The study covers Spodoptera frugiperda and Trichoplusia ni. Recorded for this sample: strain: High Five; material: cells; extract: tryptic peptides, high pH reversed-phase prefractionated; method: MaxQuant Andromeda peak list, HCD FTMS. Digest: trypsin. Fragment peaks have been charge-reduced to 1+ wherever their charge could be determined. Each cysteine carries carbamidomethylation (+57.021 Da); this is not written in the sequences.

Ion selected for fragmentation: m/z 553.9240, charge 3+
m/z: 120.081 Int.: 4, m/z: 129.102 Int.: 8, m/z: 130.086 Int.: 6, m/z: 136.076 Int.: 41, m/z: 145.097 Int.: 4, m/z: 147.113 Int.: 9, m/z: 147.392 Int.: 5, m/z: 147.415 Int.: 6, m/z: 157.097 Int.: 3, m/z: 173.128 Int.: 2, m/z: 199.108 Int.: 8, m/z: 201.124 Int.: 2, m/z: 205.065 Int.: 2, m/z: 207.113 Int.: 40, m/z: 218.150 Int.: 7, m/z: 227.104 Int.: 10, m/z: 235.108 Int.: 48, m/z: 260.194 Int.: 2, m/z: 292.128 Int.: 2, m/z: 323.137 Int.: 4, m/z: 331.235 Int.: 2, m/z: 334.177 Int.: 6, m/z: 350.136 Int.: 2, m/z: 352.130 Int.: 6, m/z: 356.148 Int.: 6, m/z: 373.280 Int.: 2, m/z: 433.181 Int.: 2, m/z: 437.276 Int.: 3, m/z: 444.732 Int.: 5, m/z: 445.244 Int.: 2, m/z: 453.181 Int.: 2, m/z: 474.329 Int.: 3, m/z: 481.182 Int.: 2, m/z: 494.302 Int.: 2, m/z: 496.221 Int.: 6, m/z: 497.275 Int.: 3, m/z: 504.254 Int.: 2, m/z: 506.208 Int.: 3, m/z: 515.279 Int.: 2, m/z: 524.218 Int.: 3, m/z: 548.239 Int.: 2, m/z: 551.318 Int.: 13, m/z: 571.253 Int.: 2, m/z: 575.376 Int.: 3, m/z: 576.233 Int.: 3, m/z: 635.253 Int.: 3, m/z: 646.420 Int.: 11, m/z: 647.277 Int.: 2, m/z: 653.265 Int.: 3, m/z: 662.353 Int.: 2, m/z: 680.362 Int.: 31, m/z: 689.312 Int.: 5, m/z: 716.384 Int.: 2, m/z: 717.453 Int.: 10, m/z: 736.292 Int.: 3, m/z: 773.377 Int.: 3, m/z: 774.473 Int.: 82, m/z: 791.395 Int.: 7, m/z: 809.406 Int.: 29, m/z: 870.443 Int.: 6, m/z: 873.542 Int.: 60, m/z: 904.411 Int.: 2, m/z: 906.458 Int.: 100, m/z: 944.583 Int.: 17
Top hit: ATM[Oxidation]GFETPEEGYLAK - 99%
Mods: oxidation on M3
Formula: C73H110N16O26S
Calculated mass: 1658.7498 Da
Precursor mass error: +0.2 ppm
Explained intensity: 51%
Bonds covered: 10 of 14
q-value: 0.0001
Observed mass: 1658.750 Da
Residues the ladder does not order: A1-F5
Identified fragments: 906.458 [y8], 136.076 [Imm-Y], 680.362 [y6], 809.406 [y7], 551.318 [y5], 227.104 [internal-PE], 147.113 [y1], 199.108 [internal-TP], 129.102 [y1-H2O], 218.150 [y2], 791.395 [y7-H2O], 356.148 [internal-PEE], 496.221 [a5], 130.086 [y1-NH3], 352.130 [internal-M[Oxidation]GF], 334.177 [internal-GYL], 444.732 [y8-H2O²⁺], 689.312 [internal-PEEGYL], 145.097 [a2], 120.081 [Imm-F], 736.292 [b7-H2O], 653.265 [b6], 524.218 [b5], 635.253 [b6-H2O], 576.233 [internal-PEEGY], 506.208 [b5-H2O], 453.181 [internal-TM[Oxidation]GF], 350.136 [internal-EGY], 205.065 [internal-M[Oxidation]G], 201.124 [y2-NH3], 494.302 [y4], 504.254 [y9²⁺], 662.353 [y6-H2O], 331.235 [y3]